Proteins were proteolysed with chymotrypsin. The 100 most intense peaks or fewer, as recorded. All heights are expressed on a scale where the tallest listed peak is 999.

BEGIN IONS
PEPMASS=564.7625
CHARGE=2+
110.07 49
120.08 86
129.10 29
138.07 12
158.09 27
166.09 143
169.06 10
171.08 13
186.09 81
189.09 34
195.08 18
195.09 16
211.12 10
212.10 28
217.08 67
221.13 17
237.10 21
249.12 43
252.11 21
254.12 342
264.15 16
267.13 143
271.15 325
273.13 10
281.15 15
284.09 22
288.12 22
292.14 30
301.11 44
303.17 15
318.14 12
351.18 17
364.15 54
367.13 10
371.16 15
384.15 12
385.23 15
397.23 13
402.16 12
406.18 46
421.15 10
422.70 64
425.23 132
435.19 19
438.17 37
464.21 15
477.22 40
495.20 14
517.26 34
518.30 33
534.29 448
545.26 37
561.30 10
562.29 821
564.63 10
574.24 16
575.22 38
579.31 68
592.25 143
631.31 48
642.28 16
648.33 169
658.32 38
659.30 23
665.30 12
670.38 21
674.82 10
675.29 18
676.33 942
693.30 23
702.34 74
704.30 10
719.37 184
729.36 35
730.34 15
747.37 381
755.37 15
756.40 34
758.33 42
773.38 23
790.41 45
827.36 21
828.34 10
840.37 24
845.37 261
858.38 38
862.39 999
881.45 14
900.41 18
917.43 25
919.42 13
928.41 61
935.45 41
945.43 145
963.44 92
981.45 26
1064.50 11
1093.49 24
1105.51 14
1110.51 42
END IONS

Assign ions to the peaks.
{"166.09": "y1 +F", "267.13": "y2 +T", "704.30": "y6", "858.38": "y8 +PG", "271.15": "b2 +NR", "425.23": "b4 +PG", "562.29": "b5 +H", "676.33": "b6 +N", "747.37": "b7 +A", "862.39": "b8 +D", "963.44": "b9 +T", "249.12": "y2-H2O", "364.15": "y3-H2O", "435.19": "y4-H2O", "840.37": "y8-H2O", "254.12": "b2-NH3", "545.26": "b5-NH3", "273.13": "b5-NH3²⁺", "658.32": "b6-H2O", "659.30": "b6-NH3", "729.36": "b7-H2O", "730.34": "b7-NH3", "845.37": "b8-NH3", "422.70": "b8-H2O²⁺", "945.43": "b9-H2O", "397.23": "a4", "534.29": "a5", "648.33": "a6", "719.37": "a7", "935.45": "a9", "158.09": "internal NA-CO", "186.09": "internal NA", "189.09": "internal DT-CO", "195.09": "internal GH", "217.08": "internal DT", "252.11": "internal HN", "288.12": "internal ADT", "292.14": "internal PGH", "301.11": "internal NAD", "402.16": "internal NADT", "406.18": "internal PGHN", "438.17": "internal HNAD", "477.22": "internal PGHNA", "592.25": "internal PGHNAD", "110.07": "immonium H", "120.08": "immonium F"}

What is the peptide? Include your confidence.
NRPGHNADTF, 99%

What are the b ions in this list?
b2, b4, b5, b6, b7, b8 and b9.

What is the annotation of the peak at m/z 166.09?
The ion y1 accounts for m/z 166.09: the last residue (F), charge 1+.